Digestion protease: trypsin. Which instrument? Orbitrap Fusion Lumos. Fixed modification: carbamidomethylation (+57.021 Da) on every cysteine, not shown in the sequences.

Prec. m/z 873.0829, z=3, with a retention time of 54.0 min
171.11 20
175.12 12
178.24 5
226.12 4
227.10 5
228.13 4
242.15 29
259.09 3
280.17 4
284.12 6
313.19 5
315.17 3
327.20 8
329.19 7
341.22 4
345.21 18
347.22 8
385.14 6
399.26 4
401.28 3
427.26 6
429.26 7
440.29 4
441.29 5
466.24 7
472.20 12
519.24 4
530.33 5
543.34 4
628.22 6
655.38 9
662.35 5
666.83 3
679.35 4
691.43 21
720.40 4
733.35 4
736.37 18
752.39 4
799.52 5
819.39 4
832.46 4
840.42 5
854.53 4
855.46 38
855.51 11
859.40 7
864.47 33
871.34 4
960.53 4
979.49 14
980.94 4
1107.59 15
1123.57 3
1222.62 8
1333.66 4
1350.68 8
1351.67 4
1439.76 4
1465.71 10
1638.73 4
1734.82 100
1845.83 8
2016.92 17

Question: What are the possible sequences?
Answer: AVAVAGMGPEPGDDQDKDKGNVYQR
Confidence: near certain, 99%

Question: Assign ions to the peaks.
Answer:
b_2	171.11
y_1	175.12
PE internal	227.10
VAG internal	228.13
b_3	242.15
GPE internal	284.12
b_4	341.22
PGDD internal	385.14
y_3	466.24
PGDDQD internal	628.22
y_11-18^2	666.83
y_5	679.35
y_12^2	733.35
y_6	736.37
y_14^2	819.39
y_15-17^2	859.40
y_7	864.47
y_8	979.49
y_17^2	980.94
y_9	1107.59
y_10	1222.62
y_11-17	1333.66
y_11	1350.68
y_12	1465.71
b_17	1638.73
y_15	1734.82
y_16-18	1845.83

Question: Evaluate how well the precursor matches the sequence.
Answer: By calculation the m/z is 873.0819, which means an error of +1.2 ppm.

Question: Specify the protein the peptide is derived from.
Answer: Cytosol aminopeptidase domain-containing protein (g.27273, A0A1B6GLC1, Cuerna arida), residues 4 to 28.

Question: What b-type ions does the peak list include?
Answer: b2, b3, b4 and b17.

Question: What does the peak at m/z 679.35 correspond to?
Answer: m/z 679.35 is labelled y_5, which refers to the last 5 residues (NVYQR), charge 1+.